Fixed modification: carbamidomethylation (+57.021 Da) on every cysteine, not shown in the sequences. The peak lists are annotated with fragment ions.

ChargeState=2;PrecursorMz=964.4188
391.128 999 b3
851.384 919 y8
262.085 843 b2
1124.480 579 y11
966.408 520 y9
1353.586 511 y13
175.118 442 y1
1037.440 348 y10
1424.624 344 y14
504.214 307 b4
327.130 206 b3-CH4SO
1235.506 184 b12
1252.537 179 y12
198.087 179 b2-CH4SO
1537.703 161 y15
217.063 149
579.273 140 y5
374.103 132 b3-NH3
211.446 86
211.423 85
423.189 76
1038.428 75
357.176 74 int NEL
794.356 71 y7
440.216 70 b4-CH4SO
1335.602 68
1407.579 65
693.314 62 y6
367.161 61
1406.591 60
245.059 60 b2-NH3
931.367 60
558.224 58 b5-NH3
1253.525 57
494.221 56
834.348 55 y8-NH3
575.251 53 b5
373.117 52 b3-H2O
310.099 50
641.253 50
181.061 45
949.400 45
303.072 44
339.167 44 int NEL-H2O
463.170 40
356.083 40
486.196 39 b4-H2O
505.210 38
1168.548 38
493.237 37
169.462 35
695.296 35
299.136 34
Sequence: M[+15.9949]NELATQSAN[+0.9840]GTNSTTDR
Reliability: very strong
Modified residues: oxidation on M1 and deamidation on N10 | Molecular formula: C73H122N24O35S | Monoisotopic mass: 1926.8225 Da | Error: +0.3 ppm | Bond coverage: 13 of 17

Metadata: Multi-omics study (metagenomics, metatranscriptomics, metabolomics and metaproteomics) of fecal microbiomes from people with Parkinson's disease, people with idiopathic REM sleep behaviour disorder (a prodrome of Parkinson's disease) and healthy controls. These runs are label-free metaproteomics of stool samples, aimed at functional differences of the gut microbiome between the groups. Peptides were generated by digestion with trypsin. Instrument used: Q Exactive HF.